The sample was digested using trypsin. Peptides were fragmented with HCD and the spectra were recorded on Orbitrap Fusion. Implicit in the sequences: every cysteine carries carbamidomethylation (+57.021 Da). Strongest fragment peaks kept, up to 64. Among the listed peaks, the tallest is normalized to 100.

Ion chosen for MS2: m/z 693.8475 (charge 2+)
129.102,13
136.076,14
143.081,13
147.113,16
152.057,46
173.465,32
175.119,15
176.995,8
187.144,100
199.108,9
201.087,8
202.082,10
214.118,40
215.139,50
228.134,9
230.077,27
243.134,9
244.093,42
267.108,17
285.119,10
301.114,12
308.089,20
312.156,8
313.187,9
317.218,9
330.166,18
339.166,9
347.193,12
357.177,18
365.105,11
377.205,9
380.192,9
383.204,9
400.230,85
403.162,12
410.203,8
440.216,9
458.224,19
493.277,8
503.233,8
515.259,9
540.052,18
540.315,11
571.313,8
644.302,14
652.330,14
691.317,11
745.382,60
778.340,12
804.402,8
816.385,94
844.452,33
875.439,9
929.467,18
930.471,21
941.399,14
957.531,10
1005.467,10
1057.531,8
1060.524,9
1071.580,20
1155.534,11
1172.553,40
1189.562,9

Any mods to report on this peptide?
None to report.

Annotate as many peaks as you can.
y1 (175.119); a2 (187.144); b2 (215.139); internal DQ (244.093); b3-H2O (312.156); b3 (330.166); internal IDQ (357.177); y3-NH3 (383.204); y3 (400.230); b4-H2O (440.216); b4 (458.224); y4 (515.259); b5 (571.313); y5 (644.302); y7 (816.385); y8 (929.467); y8 isotope (930.471); y9 (1057.531); y10-NH3 (1155.534); y10 (1172.553)

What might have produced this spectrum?
- TIDQIATEDPQR, probability 0.99
Another precursor seems to contribute: AAAVNIVPNSTGAAK, 2+, precursor 692.38. Ions: b2 (143.081); y1 (147.113); b3 (214.118); b4 (313.187); b6 (540.315); y8 (745.382); y9 (844.452); y10 (957.531); y11 (1071.580)